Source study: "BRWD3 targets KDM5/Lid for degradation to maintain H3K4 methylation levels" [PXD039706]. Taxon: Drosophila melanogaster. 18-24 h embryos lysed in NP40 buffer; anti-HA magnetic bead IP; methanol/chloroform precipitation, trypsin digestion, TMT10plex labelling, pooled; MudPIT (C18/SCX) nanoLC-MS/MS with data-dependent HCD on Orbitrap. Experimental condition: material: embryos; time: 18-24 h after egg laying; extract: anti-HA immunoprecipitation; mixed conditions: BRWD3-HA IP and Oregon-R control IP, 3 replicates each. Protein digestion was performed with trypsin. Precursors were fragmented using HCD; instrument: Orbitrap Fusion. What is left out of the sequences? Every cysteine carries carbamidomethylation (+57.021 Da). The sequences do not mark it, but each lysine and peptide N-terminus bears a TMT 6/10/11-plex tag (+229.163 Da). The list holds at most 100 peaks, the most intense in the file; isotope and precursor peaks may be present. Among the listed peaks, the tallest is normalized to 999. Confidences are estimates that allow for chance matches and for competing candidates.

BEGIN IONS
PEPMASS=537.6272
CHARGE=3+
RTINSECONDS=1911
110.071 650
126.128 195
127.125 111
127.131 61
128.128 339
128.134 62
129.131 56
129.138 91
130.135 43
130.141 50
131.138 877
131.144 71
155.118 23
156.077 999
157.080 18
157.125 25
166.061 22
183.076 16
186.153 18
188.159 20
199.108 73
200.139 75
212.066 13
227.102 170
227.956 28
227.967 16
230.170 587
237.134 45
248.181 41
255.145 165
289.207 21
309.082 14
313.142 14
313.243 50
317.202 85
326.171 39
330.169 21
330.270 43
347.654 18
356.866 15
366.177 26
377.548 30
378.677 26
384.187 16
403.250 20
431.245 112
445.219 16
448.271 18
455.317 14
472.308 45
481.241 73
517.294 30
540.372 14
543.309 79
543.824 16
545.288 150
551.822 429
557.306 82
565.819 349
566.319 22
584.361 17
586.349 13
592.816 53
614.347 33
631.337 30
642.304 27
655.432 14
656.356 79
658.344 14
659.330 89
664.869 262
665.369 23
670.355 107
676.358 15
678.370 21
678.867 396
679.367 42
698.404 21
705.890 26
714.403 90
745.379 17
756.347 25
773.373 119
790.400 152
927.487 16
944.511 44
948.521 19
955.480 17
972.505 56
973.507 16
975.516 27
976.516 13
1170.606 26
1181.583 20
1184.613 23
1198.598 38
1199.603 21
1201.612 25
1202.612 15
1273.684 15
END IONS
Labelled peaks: 156.077 y1; 255.145 y2; 384.187 y3; 481.241 y4; 317.202 b1; 431.245 b2; 545.288 b3; 659.330 b4; 773.373 b5; 565.819 b6++; 614.347 b7++; 678.867 b8++; 237.134 y2-H2O; 366.177 y3-H2O; 642.304 b4-NH3; 756.347 b5-NH3; 557.306 b6-NH3++; 670.355 b8-NH3++; 289.207 a1; 403.250 a2; 517.294 a3; 631.337 a4; 745.379 a5; 199.108 int(PE-CO); 227.102 int(PE); 326.171 int(PEV); 455.317 int(KP); 472.308 int(NK); 584.361 int(KPE); 586.349 int(NNK); 698.404 int(NKPE); 110.071 immonium H; 230.170 tag ion; 126.128 reporter ion; 127.125 reporter ion; 127.131 reporter ion; 128.128 reporter ion; 128.134 reporter ion; 129.131 reporter ion; 129.138 reporter ion; 130.135 reporter ion; 130.141 reporter ion; 131.138 reporter ion; 131.144 reporter ion; 157.080 y1 iso1; 566.319 b6++ iso1; 679.367 b8++ iso1
Proposed peptide: SNNNNKPEVH
P(correct): 99%
Modified residues: only the fixed ones
Formula: C62[13C]8H113N19[15N]2O22
Theoretical neutral mass: 1609.8578 Da
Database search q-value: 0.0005
Protein: RE40518p (TwdlM, Q9VBE2)
Organism: Drosophila melanogaster
Observed mass: 1609.860 Da
Specificity: one end was not made by the enzyme
Order not shown by the fragments: none